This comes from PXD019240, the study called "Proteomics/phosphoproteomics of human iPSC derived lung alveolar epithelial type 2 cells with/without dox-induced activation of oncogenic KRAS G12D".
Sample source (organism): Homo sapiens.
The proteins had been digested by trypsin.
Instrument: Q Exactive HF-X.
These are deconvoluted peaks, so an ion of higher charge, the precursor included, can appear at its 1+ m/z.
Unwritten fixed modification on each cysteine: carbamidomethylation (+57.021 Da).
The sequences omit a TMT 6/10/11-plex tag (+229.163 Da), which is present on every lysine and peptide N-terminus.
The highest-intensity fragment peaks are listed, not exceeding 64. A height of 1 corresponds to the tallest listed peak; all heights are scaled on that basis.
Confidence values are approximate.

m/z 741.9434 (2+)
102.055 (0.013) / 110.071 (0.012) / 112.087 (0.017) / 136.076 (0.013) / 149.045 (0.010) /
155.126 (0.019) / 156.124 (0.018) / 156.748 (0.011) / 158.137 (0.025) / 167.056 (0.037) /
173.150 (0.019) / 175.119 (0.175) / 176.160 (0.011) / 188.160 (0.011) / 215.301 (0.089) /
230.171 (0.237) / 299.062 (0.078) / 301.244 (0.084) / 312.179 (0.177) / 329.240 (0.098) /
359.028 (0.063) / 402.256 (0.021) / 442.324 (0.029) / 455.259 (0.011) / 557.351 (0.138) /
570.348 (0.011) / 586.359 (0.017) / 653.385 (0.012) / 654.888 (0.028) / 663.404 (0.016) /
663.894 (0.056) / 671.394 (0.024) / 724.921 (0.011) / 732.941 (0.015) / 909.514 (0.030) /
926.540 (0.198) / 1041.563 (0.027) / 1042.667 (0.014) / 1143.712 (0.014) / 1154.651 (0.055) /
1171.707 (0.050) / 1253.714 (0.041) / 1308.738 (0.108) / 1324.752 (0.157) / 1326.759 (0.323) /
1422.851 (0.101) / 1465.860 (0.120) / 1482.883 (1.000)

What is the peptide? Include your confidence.
1. VLDQKEHR	99%

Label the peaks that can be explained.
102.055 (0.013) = immonium E / 110.071 (0.012) = immonium H / 112.087 (0.017) = immonium R-NH3 / 136.076 (0.013) = unknown / 149.045 (0.010) = unknown /
155.126 (0.019) = unknown / 156.124 (0.018) = unknown / 156.748 (0.011) = unknown / 158.137 (0.025) = unknown / 167.056 (0.037) = unknown /
173.150 (0.019) = unknown / 175.119 (0.175) = y1 / 176.160 (0.011) = unknown / 188.160 (0.011) = unknown / 215.301 (0.089) = unknown /
230.171 (0.237) = intact tag / 299.062 (0.078) = unknown / 301.244 (0.084) = a1 / 312.179 (0.177) = y2 / 329.240 (0.098) = b1 /
359.028 (0.063) = unknown / 402.256 (0.021) = unknown / 442.324 (0.029) = b2 / 455.259 (0.011) = y5-NH3++ / 557.351 (0.138) = b3 /
570.348 (0.011) = unknown / 586.359 (0.017) = b6++ / 653.385 (0.012) = unknown / 654.888 (0.028) = b7++ / 663.404 (0.016) = unknown /
663.894 (0.056) = unknown / 671.394 (0.024) = unknown / 724.921 (0.011) = unknown / 732.941 (0.015) = parent-H2O++ / 909.514 (0.030) = y5-NH3 /
926.540 (0.198) = y5 / 1041.563 (0.027) = y6 / 1042.667 (0.014) = b5 / 1143.712 (0.014) = a6 / 1154.651 (0.055) = y7 /
1171.707 (0.050) = b6 / 1253.714 (0.041) = unknown / 1308.738 (0.108) = unknown / 1324.752 (0.157) = unknown / 1326.759 (0.323) = unknown /
1422.851 (0.101) = unknown / 1465.860 (0.120) = unknown / 1482.883 (1.000) = parent